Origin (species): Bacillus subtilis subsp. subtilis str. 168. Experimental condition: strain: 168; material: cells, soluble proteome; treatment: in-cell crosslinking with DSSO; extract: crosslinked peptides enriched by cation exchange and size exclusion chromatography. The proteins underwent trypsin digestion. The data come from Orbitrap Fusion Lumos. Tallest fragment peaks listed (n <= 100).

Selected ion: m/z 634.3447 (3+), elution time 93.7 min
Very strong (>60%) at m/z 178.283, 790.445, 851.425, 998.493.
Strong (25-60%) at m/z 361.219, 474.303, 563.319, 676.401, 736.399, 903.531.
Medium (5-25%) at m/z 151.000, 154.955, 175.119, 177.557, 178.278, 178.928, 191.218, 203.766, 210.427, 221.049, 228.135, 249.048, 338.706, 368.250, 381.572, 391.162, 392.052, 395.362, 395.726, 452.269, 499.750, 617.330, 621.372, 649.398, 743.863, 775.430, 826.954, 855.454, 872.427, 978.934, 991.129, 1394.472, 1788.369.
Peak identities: 175.12 (y1 +R), 361.22 (y3 +SV), 474.30 (y4 +L), 621.37 (y5 +F), 736.40 (y6 +D), 851.43 (y7 +D), 998.49 (y8 +F), 499.75 (y8 2+), 563.32 (b5), 676.40 (b6 +I), 338.71 (b6 2+), 790.45 (b7 +N), 395.73 (b7 2+), 903.53 (b8 +L), 452.27 (b8 2+), 228.14 (int. IN)
ID: KFTSVINLFDDFLSVR
Confidence in the match: 99%
Formula: C89H137N21O25 | Precursor error: +1.5 ppm | Intensity explained: 60% | Bonds covered: 10 of 15 | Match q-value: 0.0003 | Protein: Poly(glycerol-phosphate) alpha-glucosyltransferase (tagE, P13484) | Protein's organism: Bacillus subtilis | Neutral mass: 1900.012 Da | Residues whose order the peaks leave open: K1-V5, S14-V15